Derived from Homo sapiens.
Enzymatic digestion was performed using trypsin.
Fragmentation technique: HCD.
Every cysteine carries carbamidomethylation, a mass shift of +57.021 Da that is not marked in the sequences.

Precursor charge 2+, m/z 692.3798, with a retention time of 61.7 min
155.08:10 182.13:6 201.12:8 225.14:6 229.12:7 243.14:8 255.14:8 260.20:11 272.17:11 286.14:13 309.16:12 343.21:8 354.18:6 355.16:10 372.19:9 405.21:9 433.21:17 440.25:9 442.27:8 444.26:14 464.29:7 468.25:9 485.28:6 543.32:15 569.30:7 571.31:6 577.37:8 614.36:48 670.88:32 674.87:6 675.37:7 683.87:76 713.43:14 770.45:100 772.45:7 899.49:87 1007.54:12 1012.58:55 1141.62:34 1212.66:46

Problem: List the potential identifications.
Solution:
1. (+43.01)-KAELEGVAVTAPR 90%

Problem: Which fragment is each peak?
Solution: y_2 at 272.17; y_3 at 343.21; y_4 at 444.26; y_5 at 543.32; y_6 at 614.36; y_7 at 713.43; y_8 at 770.45; y_9 at 899.49; y_10 at 1012.58; y_11 at 1141.62; y_11 2+ at 571.31; y_12 at 1212.66; b_2 at 243.14; b_3 at 372.19; b_4 at 485.28; y_2-NH3 at 255.14; b_2-H2O at 225.14; b_3-H2O at 354.18; b_3-NH3 at 355.16; b_4-NH3 at 468.25; precursor-NH3 2+ at 683.87; internal VT at 201.12; internal EGV at 286.14

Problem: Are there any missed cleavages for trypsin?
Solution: 1, namely after K1.

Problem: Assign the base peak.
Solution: What appears at m/z 770.45 is y_8, namely the last 8 residues (GVAVTAPR), charge 1+.

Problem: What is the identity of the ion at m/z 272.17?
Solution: The annotation at m/z 272.17 is y_2, which stands for the last 2 residues (PR), charge 1+.